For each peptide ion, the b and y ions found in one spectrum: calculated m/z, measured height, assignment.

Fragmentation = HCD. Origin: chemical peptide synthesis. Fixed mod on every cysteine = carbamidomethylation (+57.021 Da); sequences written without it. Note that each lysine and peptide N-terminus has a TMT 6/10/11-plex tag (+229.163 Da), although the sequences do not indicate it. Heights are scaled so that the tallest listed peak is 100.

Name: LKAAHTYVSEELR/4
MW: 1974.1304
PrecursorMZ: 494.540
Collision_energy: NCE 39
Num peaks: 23
175.119 22 y1
288.203 24 y2
327.220 15 b5^3
343.254 2 b1
350.760 4 b2^2
360.903 16 b6^3
386.278 20 b3^2
415.257 3 b7^3
417.246 8 y3
421.797 100 b4^2
448.280 1 b8^3
490.326 44 b5^2
540.850 11 b6^2
546.288 7 y4
601.014 2 b12^3
622.382 3 b7^2
633.320 45 y5
700.512 1 b2
732.389 31 y6
771.549 1 b3
842.586 3 b4
895.452 8 y7
996.500 2 y8

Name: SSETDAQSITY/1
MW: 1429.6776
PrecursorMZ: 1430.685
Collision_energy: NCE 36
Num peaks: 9
317.202 12 b1
404.234 9 b2
533.277 23 b3
634.325 10 b4
749.352 100 b5
820.389 27 b6
948.447 33 b7
1035.479 21 b8
1148.563 2 b9

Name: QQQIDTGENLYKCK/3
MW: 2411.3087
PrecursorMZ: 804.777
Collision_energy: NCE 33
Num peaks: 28
358.229 54 b1
376.276 23 y1
447.286 14 y3^2
486.287 29 b2
528.817 27 y4^2
536.306 36 y2
585.359 18 y5^2
614.346 34 b3
642.381 32 y6^2
706.902 5 y7^2
727.430 21 b4
735.413 16 y8^2
785.937 100 y9^2
842.457 62 b5
843.450 41 y10^2
893.564 18 y3
899.992 14 y11^2
939.012 14 b12^2
943.505 7 b6
964.022 11 y12^2
1000.526 4 b7
1019.027 7 b13^2
1028.051 25 y13^2
1056.628 14 y4
1169.712 2 y5
1243.612 5 b9
1283.755 4 y6
1356.696 4 b10

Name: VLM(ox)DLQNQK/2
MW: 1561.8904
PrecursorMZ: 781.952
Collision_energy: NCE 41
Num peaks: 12
329.239 100 b1
376.276 43 y1
442.323 49 b2
504.334 25 y2
589.358 2 b3
618.377 42 y3
704.385 14 b4
746.436 18 y4
817.469 4 b5
859.520 43 y5
945.528 1 b6
974.547 19 y6

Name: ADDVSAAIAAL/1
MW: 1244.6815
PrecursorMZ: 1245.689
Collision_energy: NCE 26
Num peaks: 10
301.207 2 b1
416.234 12 b2
531.261 24 b3
630.330 21 b4
717.362 14 b5
788.399 29 b6
859.436 71 b7
972.520 100 b8
1043.557 76 b9
1114.594 63 b10

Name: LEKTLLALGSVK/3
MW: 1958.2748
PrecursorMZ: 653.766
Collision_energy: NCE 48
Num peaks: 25
343.254 38 b1
376.276 100 y1
415.281 26 b3^2
465.805 76 b4^2
472.297 33 b2
475.344 23 y2
522.347 73 b5^2
562.376 16 y3
578.889 46 b6^2
614.407 27 b7^2
619.398 52 y4
670.950 4 b8^2
699.460 5 b9^2
732.482 22 y5
744.500 4 y10^2
803.519 15 y6
809.021 1 y11^2
829.555 8 b3
916.603 7 y7
930.602 8 b4
1029.687 2 y8
1043.687 7 b5
1130.735 3 y9
1156.771 6 b6
1227.808 2 b7

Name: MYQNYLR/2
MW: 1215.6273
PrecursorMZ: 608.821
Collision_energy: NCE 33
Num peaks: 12
175.119 100 y1
288.203 6 y2
361.211 36 b1
451.266 5 y3
524.274 23 b2
565.309 6 y4
652.333 25 b3
693.368 8 y5
766.376 59 b4
856.431 27 y6
929.439 43 b5
1042.523 21 b6